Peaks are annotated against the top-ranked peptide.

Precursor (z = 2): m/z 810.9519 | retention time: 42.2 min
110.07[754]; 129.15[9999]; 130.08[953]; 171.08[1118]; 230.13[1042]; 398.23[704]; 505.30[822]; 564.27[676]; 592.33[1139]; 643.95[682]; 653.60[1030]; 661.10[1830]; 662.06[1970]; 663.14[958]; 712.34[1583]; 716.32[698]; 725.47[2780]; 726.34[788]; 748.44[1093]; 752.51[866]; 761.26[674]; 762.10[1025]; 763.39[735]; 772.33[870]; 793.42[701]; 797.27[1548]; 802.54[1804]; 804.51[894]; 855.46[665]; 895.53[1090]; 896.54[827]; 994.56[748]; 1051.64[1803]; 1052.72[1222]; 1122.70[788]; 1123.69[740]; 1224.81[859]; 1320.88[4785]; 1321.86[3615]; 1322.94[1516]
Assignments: 129.15 (y1-H2O), 398.23 (b4), 505.30 (y5), 592.33 (y6), 661.10 (y14++), 748.44 (y8), 855.46 (b9-H2O), 895.53 (y9), 994.56 (y10), 1051.64 (y11), 1052.72 (y11 isotope), 1122.70 (y12), 1320.88 (y14), 1321.86 (y14 isotope)
Putative IDs:
- ATKPTAGVFGVSGTLSK, almost certain
Modifications: none | Precursor mass error: +0.6 ppm | Explained intensity: 52% | Bond coverage: 9 of 16 | Protein: Kinesin heavy chain, putative (TGME49_273560, A0A125YU28) | Position in protein: 517-533 | Species: Toxoplasma gondii | Precursor neutral mass: 1619.889 Da | Order taken from the database: A1-K3, G10-V11, G13-K17

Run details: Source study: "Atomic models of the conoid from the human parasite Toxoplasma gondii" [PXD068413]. Taxon: Toxoplasma gondii. The protease used was trypsin. The data come from Orbitrap Eclipse. Fragment masses are of low resolution, good to about 0.5 m/z.